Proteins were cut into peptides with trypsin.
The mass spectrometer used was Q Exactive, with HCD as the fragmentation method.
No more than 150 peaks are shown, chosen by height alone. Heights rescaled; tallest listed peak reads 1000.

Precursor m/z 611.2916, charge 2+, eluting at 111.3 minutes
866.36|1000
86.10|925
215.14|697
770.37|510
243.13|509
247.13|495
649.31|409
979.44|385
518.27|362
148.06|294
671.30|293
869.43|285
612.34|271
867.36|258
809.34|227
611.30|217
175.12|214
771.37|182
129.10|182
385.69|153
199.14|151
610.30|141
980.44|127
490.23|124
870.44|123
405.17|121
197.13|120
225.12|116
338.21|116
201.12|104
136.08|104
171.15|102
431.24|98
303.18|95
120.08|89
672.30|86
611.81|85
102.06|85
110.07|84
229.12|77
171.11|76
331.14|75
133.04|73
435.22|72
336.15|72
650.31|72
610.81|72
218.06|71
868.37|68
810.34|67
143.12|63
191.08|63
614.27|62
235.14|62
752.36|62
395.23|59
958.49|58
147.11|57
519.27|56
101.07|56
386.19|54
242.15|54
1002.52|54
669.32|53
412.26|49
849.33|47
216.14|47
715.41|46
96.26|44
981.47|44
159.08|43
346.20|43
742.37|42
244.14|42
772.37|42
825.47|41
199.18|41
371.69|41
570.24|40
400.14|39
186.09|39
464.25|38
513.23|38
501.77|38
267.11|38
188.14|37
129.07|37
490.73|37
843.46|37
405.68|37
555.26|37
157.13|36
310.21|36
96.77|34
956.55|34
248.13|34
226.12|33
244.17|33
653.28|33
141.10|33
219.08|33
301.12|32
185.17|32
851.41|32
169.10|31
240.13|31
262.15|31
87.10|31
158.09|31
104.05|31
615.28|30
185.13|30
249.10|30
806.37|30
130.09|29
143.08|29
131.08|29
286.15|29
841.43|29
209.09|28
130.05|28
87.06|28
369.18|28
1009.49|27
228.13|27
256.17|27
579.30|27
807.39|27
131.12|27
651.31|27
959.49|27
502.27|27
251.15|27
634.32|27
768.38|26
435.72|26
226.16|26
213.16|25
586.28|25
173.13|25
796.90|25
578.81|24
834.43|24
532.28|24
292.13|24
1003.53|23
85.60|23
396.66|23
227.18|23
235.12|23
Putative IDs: {"ELIGC(+57.02)MSQQR": "99%"}
Modifications: carbamidomethylation on C5 | Elemental formula: C48H84N16O17S2 | Monoisotopic mass: 1220.5642 Da | Cleavages seen: 8 of 9 | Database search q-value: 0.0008 | Precursor neutral mass: 1220.569 Da | Order not fixed by the main ion series: E1-L2
Annotated peaks: 86.10: immonium L/I | 87.10: immonium L/I 13C | 101.07: immonium Q | 102.06: a(1) | 104.05: immonium M | 133.04: immonium C(cam) | 143.12: internal-IG-CO | 158.09: y(1)-NH3 | 171.11: internal-IG | 175.12: y(1) | 191.08: internal-MS-CO | 199.18: internal-LI-CO | 215.14: a(2) | 216.14: a(2) 13C | 218.06: internal-GC(+57.02) | 219.08: internal-MS | 225.12: b(2)-H2O | 227.18: internal-LI | 243.13: b(2) | 244.14: b(2) 13C | 286.15: y(2)-NH3 | 303.18: y(2) | 331.14: internal-IGC(+57.02) | 338.21: b(3)-H2O | 395.23: b(4)-H2O | 396.66: y(6)-NH3++ | 405.17: y(6)++ | 405.68: y(6)++ 13C | 431.24: y(3) | 490.23: y(8)++ | 490.73: y(8)++ 13C | 518.27: y(4) | 519.27: y(4) 13C | 555.26: b(5)-H2O | 649.31: y(5) | 650.31: y(5) 13C | 809.34: y(6) | 810.34: y(6) 13C | 849.33: y(7)-NH3 | 866.36: y(7) | 867.36: y(7) 13C | 868.37: y(7) 13C2 | 979.44: y(8) | 980.44: y(8) 13C